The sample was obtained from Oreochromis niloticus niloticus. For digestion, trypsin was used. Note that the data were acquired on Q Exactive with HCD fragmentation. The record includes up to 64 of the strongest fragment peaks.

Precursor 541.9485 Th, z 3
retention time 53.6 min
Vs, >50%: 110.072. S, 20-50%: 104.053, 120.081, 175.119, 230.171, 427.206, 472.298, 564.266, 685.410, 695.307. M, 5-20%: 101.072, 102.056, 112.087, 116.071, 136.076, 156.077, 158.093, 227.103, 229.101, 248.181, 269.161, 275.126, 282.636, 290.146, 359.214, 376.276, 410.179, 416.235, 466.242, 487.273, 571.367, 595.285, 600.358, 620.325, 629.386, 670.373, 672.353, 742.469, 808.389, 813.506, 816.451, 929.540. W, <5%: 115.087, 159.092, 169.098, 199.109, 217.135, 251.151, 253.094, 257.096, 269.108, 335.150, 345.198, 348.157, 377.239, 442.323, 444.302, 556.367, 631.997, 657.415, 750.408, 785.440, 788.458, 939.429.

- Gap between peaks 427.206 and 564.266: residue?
  The peaks are 137.060 apart, matching histidine (H) with residue mass 137.059.

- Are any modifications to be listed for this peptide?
  Yes, as follows: a TMT 6/10/11-plex tag on the N-terminus.

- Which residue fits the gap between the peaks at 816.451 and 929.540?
  Delta = 113.089; match: leucine or isoleucine (L/I) (residue mass 113.084).

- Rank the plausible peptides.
  (tmt)-EIVNMLMHHDR - near certain

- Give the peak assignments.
  175.12 y1
290.15 y2
427.21 y3
564.27 y4
282.64 y4++
695.31 y5
348.16 y5++
808.39 y6
939.43 y7
359.21 b1
472.30 b2
571.37 b3
685.41 b4
816.45 b5
929.54 b6
158.09 y1-NH3
410.18 y3-NH3
444.30 a2
657.42 a4
788.46 a5
253.09 internal-HD
269.11 internal-MH
275.13 internal-HH
102.06 immonium E
104.05 immonium M
110.07 immonium H
112.09 immonium R-NH3
230.17 intact tag

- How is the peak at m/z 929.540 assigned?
  Peak m/z 929.540 -> b6: the first 6 residues (EIVNML), charge 1+.

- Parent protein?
  Alpha-1,4 glucan phosphorylase (PYGM, I3JBN0), residues 781 to 791.

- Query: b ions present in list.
  b1, b2, b3, b4, b5 and b6.